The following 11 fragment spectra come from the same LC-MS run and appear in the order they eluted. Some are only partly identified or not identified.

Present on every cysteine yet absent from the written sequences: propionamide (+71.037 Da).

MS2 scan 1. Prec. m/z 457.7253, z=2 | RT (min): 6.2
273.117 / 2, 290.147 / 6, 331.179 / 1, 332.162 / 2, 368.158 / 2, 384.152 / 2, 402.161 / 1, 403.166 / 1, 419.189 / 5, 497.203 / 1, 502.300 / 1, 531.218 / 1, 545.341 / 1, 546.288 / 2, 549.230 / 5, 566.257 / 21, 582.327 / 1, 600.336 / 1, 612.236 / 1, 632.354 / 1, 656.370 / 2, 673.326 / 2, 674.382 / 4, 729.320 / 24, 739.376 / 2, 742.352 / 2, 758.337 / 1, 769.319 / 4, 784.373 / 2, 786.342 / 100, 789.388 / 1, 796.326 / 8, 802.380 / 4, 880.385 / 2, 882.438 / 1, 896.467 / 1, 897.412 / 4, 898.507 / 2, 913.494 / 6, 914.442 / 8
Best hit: KGYFEDR [almost certain]
Mods: none | Calculated mass: 913.4294 Da | Precursor mass error: +7.3 ppm | Cleavages seen: 5 of 6 | Organism: Homo sapiens | Order not shown by the fragments: D6-R7
Marked peaks: y2-NH3 at 273.117, y2 at 290.147, b3-H2O at 331.179, b3-NH3 at 332.162, internal-GYF at 368.158, y3-NH3 at 402.161, y3 at 419.189, internal-GYFE at 497.203, y4-NH3 at 549.230, y4 at 566.257, y5 at 729.320, y6-NH3 at 769.319, y6 at 786.342, parent at 914.442

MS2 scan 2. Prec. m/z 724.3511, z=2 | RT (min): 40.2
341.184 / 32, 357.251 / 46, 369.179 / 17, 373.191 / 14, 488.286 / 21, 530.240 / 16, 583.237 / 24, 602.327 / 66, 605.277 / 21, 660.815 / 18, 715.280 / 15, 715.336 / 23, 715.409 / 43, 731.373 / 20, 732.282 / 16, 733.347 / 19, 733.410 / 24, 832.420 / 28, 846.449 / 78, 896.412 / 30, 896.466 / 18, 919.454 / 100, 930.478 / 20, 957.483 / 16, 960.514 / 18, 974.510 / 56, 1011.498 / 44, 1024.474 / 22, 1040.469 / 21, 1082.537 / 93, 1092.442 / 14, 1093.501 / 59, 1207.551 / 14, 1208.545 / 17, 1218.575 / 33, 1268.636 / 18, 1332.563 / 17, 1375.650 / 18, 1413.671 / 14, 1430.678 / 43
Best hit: EVDEQMLNVQNK with an M+1 precursor [highly likely]
Mods: none | Calculated mass: 1445.6820 Da | Cleavages seen: 6 of 11 | Order not shown by the fragments: E1-V2, D3-E4, V9-K12
Marked peaks: internal-QML at 373.191, y4 at 488.286, b5-H2O at 583.237, y5 at 602.327, parent-NH3²⁺ at 715.336, y6 at 715.409, b6 at 732.282, y7 at 846.449, y8-NH3 at 957.483, y8 at 974.510, b9-H2O at 1040.469, y10 at 1218.575

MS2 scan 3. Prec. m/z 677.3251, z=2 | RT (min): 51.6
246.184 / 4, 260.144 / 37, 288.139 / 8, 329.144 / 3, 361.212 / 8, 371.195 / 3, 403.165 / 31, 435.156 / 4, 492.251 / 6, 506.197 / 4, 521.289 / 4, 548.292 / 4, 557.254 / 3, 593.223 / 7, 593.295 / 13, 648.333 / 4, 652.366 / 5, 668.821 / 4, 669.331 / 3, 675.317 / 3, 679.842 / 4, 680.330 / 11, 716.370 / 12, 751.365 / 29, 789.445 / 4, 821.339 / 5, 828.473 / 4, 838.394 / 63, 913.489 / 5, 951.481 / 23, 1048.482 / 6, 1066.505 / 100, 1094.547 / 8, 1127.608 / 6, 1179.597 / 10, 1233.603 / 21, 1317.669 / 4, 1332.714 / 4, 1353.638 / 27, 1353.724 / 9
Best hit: CIDLSASTMDVK [almost certain]
Mods: only the fixed ones | Calculated mass: 1352.6316 Da | Precursor mass error: +3.0 ppm | Cleavages seen: 10 of 11 | Organism: Homo sapiens | Order not shown by the fragments: V11-K12
Marked peaks: y2 at 246.184, a2 at 260.144, b2 at 288.139, y3 at 361.212, b3 at 403.165, internal-STMD at 435.156, y4 at 492.251, y5 at 593.295, parent-NH3²⁺ at 668.821, y6 at 680.330, y7 at 751.365, y8 at 838.394, y9 at 951.481, y10-H2O at 1048.482, y10 at 1066.505, y11 at 1179.597, parent at 1353.638

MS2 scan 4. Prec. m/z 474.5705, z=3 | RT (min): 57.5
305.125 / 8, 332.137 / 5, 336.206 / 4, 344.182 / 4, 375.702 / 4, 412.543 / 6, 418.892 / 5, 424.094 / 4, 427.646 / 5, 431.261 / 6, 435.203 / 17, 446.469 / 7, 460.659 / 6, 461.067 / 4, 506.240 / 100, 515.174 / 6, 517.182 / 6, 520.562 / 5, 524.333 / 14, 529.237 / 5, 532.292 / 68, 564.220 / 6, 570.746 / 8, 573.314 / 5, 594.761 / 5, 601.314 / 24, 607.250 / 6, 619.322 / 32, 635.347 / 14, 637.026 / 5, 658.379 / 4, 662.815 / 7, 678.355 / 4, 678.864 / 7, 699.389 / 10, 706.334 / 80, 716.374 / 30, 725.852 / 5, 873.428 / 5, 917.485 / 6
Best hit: FRLDCPLAMER [almost certain]
Mods: only the fixed ones | Calculated mass: 1420.6955 Da | Precursor mass error: -4.1 ppm | Cleavages seen: 5 of 10 | Organism: Homo sapiens | Order not shown by the fragments: F1-D4, M9-R11
Marked peaks: y3 at 435.203, y4 at 506.240, b4 at 532.292, y5-H2O at 601.314, y5 at 619.322, b5 at 706.334, y6 at 716.374

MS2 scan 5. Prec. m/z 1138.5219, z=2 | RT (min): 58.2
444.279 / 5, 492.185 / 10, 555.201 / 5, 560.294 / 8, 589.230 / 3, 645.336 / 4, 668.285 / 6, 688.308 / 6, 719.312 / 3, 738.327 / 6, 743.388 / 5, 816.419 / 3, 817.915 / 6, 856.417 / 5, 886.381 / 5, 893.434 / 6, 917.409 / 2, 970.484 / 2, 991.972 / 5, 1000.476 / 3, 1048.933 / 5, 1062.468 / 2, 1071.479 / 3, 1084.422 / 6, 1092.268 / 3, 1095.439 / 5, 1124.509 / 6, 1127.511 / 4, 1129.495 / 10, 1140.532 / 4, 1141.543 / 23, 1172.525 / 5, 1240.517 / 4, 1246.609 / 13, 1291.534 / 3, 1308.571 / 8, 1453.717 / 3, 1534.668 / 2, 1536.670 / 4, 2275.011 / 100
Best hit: SAMDSPVPASM[+15.9949]FAPEPSSPGAAR [highly likely]
Mods: oxidation on M11 | Calculated mass: 2275.0249 Da | Precursor mass error: +1.9 ppm | Cleavages seen: 6 of 22 | Organism: Homo sapiens | Order not shown by the fragments: S1-S5, P8-A13, P14-E15, S17-R23
Marked peaks: b5 at 492.185, b6 at 589.230, y7 at 645.336, b7 at 688.308, b13 at 1308.571, b15 at 1534.668

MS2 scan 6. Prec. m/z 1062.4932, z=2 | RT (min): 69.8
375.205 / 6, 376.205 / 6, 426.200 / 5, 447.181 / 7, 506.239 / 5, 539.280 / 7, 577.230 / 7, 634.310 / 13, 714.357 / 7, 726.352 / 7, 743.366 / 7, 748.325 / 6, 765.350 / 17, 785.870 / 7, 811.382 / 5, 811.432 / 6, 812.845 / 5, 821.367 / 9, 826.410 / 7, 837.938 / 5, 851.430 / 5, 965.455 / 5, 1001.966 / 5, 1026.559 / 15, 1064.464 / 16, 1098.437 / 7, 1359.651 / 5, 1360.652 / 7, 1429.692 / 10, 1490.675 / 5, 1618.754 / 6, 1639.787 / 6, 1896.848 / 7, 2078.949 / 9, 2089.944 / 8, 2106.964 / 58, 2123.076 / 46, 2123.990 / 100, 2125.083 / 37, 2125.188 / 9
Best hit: NLFMQMGM[+15.9949]EPNENAAVIAK [highly likely]
Mods: oxidation on M8 | Calculated mass: 2122.9850 Da | Precursor mass error: -6.2 ppm | Cleavages seen: 6 of 18 | Organism: Homo sapiens | Order not shown by the fragments: N1-L2, G7-E9, P10-K19
Marked peaks: b3 at 375.205, b4 at 506.239, b5 at 634.310, b6-NH3 at 748.325, b6 at 765.350, y10 at 1026.559, b9 at 1098.437, y13 at 1359.651, y13 isotope at 1360.652, y14 at 1490.675, y15 at 1618.754, y17 at 1896.848, parent at 2123.990

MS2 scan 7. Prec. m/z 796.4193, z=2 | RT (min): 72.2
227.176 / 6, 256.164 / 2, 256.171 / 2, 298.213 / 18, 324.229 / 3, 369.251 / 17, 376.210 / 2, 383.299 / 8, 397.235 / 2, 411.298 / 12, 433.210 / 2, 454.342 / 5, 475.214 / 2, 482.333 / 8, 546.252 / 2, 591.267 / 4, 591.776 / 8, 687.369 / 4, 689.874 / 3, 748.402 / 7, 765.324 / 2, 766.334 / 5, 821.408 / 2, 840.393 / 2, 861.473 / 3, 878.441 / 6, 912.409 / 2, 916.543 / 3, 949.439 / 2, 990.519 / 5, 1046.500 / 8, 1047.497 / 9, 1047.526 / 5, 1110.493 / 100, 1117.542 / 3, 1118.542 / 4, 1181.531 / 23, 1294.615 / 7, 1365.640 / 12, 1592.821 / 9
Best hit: ILALAPTFEM[+15.9949]NPMK [about even]; alternatively ILALAPTFEMNPM[+15.9949]K [less likely]
The doubt is over which residue is modified.
Organism: Homo sapiens
Marked peaks (best match): b2 at 227.176, internal-ALA at 256.164, b3 at 298.213, internal-LALA at 369.251, a4 at 383.299, b4 at 411.298, b5 at 482.333, y10²⁺ at 591.267, y6 at 765.324, y7 at 912.409, y8-CH4SO at 949.439, y9-CH4SO at 1046.500, y9-CH4SO isotope at 1047.497, y9 at 1110.493, y10 at 1181.531, y11 at 1294.615, y12 at 1365.640

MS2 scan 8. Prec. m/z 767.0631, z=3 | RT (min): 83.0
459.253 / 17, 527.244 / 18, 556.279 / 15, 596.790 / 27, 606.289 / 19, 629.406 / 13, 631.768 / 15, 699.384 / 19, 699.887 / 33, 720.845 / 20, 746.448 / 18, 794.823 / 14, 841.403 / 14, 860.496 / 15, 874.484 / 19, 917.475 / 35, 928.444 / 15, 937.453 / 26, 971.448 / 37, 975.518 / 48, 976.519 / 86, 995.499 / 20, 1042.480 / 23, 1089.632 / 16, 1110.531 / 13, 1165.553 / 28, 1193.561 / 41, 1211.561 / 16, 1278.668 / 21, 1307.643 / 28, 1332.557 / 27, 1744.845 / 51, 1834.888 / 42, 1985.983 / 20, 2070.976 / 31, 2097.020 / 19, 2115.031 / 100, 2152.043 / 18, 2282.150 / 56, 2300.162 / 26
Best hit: AIELQPHFPDAYCNLANALK [highly likely]
Mods: only the fixed ones | Calculated mass: 2298.1467 Da | Precursor mass error: +9.0 ppm | Cleavages seen: 5 of 19 | Organism: Homo sapiens | Order not shown by the fragments: A1-I2, L4-Q5, P6-Y12, C13-N14, L15-K20
Marked peaks: y8²⁺ at 459.253, y6 at 629.406, y8 at 917.475, y16-NH3²⁺ at 928.444, y15 at 1744.845, y17 at 1985.983, y18-H2O at 2097.020, y18 at 2115.031

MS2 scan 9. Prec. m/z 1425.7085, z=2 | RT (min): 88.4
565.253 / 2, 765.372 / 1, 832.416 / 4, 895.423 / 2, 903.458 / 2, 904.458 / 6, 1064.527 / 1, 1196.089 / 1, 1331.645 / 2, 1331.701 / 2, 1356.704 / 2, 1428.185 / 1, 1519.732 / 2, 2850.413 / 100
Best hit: VSGELFAQAPVEQYPGIAVETVTDSSR [highly likely]
Mods: none | Calculated mass: 2849.4083 Da | Precursor mass error: -2.1 ppm | Cleavages seen: 7 of 26 | Organism: Homo sapiens | Order not shown by the fragments: V1-Q8, P10-Q13, P15-I17, A18-E20, T21-V22, T23-R27
Marked peaks: y5 at 565.253, y7 at 765.372, b8 at 832.416, b9 at 903.458, y10 at 1064.527, y13 at 1331.701, b13 at 1356.704, b14 at 1519.732, parent at 2850.413

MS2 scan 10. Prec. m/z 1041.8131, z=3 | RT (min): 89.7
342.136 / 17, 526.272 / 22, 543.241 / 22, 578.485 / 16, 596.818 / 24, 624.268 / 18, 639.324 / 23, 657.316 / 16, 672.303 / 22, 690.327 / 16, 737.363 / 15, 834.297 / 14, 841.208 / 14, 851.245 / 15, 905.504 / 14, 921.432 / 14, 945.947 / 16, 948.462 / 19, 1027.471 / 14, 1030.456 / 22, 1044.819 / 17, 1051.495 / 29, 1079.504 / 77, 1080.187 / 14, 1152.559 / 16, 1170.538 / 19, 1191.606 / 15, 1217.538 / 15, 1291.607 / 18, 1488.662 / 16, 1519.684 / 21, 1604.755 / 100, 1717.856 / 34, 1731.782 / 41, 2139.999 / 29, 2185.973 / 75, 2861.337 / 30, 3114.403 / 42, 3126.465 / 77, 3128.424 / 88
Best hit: NDVDVQIDQESYLPEDIAGGVEIYNGDR [highly likely]
Mods: none | Calculated mass: 3122.4316 Da | Precursor mass error: -4.5 ppm | Cleavages seen: 8 of 27 | Organism: Homo sapiens | Order not shown by the fragments: N1-V5, Q6-I7, D8-Q9, E10-Y12, P14-A18, G19-E22, Y24-R28
Marked peaks: b5 at 543.241, y5 at 624.268, y6 at 737.363, b9 at 1027.471, y10 at 1079.504, y21²⁺ at 1170.538, b13 at 1519.684, y15 at 1604.755, y16 at 1717.856

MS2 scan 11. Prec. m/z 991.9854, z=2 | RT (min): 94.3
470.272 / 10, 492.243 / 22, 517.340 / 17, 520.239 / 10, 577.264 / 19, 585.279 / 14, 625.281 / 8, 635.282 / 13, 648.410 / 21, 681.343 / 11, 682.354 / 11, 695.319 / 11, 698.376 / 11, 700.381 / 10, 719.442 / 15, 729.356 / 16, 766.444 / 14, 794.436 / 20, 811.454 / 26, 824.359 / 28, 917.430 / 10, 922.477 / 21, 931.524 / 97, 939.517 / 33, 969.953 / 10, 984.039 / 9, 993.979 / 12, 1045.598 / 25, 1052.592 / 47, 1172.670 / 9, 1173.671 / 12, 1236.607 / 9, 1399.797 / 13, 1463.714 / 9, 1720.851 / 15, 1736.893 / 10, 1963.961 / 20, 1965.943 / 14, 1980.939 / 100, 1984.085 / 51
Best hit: DFSGIGGLGELLESSSEASK [highly likely]
Mods: none | Calculated mass: 1981.9480 Da | Precursor mass error: +4.1 ppm | Cleavages seen: 6 of 19 | Organism: Homo sapiens | Order not shown by the fragments: D1-F2, S3-I5, G7-L8, G9-L12, S14-K20
Marked peaks: a5 at 492.243, b5 at 520.239, b6 at 577.264, y7 at 695.319, b8-H2O at 729.356, y8 at 824.359, y12 at 1236.607, y15 at 1463.714, y18 at 1720.851

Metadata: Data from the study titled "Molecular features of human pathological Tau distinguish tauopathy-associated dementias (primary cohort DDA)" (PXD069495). Organism: Homo sapiens. Protein digestion was performed with trypsin. Data acquired on timsTOF Pro.